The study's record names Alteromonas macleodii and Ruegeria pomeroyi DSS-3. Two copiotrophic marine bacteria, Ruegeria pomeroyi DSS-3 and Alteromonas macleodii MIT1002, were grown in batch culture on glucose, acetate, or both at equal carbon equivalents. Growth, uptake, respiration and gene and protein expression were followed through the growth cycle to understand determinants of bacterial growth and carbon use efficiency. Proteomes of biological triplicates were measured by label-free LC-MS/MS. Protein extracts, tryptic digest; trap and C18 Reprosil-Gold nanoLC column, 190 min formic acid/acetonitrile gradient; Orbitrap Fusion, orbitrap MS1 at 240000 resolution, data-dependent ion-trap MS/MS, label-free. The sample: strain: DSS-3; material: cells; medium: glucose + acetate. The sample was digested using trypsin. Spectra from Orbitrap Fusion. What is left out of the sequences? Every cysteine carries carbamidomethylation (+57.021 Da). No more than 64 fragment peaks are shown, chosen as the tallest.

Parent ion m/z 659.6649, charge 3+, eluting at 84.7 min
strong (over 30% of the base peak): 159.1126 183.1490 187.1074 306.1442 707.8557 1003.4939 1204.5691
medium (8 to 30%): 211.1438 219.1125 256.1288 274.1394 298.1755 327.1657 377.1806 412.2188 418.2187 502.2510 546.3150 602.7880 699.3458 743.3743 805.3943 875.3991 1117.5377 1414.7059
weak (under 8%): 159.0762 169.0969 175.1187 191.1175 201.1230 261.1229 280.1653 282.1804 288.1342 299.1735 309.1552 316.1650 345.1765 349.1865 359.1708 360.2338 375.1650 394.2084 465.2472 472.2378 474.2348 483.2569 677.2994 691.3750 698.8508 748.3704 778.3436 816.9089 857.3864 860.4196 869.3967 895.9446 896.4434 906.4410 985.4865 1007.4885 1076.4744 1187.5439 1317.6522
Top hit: SVSAFAPISNPTGSDWGRK, probability 99%
Explained intensity: 87%
Source protein: S-formylglutathione hydrolase (SPO3829, Q5LLU2)
Location: 166-184
Neutral mass: 1975.973 Da
Matched peaks: a2 at 159.1126, y9 at 1003.4939, y13^2 at 707.8557, b2 at 187.1074, int. PI-CO at 183.1490, y11 at 1204.5691, int. SAF at 306.1442, y13 at 1414.7059, y4 at 546.3150, b3-H2O at 256.1288, b4-H2O at 327.1657, int. PI at 211.1438, y14^2 at 743.3743, y10 at 1117.5377, int. PISN at 412.2188, int. PIS at 298.1755, y7 at 805.3943, b3 at 274.1394, int. AF at 219.1125, y11^2 at 602.7880, y9^2 at 502.2510, y13-NH3^2 at 699.3458, int. SAFA at 377.1806, int. SA at 159.0762, b2-H2O at 169.0969, int. AF-CO at 191.1175, y8 at 906.4410, b5-H2O at 474.2348, y17^2 M+1 at 896.4434, y12 at 1317.6522, int. SAF-H2O at 288.1342, y11-NH3 at 1187.5439, int. PIS-H2O at 280.1653, y17^2 at 895.9446, y9-H2O at 985.4865, y15^2 at 816.9089, int. IS at 201.1230, y13-H2O^2 at 698.8508, b4 at 345.1765, y6 at 748.3704, y3 at 360.2338, int. FAP at 316.1650, int. API at 282.1804